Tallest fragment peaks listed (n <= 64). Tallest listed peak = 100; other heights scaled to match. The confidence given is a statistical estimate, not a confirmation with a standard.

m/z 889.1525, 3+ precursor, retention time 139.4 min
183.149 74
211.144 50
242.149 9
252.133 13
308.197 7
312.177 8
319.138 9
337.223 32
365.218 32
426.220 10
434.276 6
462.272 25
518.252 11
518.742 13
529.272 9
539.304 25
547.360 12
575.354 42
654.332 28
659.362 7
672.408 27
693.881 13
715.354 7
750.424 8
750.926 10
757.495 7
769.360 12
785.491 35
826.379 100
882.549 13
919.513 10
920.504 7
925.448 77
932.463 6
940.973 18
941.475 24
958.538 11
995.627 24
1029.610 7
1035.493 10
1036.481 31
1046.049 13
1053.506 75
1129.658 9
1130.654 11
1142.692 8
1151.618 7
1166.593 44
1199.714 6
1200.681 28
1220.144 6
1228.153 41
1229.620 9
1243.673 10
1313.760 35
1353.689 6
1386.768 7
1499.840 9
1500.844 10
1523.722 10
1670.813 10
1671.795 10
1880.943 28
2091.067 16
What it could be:
1) PLPGPIPIPIFGNWLQVGDDLNHR 50%
2) LPPGPIPIPIFGNWLQVGDDLNHR 25%
The order of two neighbouring residues is in doubt.
Neutral mass: 2664.436 Da
Peak assignments (top candidate):
312.177 y2
426.220 y3
539.304 y4
654.332 y5
769.360 y6
826.379 y7
925.448 y8
1053.506 y9
1166.593 y10
1523.722 y13
1670.813 y14
1880.943 y16
940.973 y16++
2091.067 y18
1046.049 y18++
1228.153 y22++
211.144 b2
308.197 b3
365.218 b4
462.272 b5
575.354 b6
672.408 b7
785.491 b8
882.549 b9
995.627 b10
1142.692 b11
1199.714 b12
1313.760 b13
1499.840 b14
1035.493 y9-H2O
1036.481 y9-NH3
518.252 y9-H2O++
518.742 y9-NH3++
932.463 y16-NH3++
183.149 a2
337.223 a4
434.276 a5
547.360 a6
757.495 a8
242.149 internal-LQ
252.133 internal-PGP
319.138 internal-FGN
715.354 internal-PIFGNW
941.475 y16++ 13C
1500.844 b14 13C

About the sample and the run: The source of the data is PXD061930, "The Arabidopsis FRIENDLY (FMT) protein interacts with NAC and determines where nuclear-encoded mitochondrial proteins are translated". The sample under study is from Arabidopsis thaliana. Sample conditions: material: seedlings; time: 8 days growth, 6 h biotin labelling; medium: liquid medium; extract: streptavidin-purified biotinylated proteins, on-bead trypsin digest. Protease: trypsin. MS instrument: Q Exactive Plus.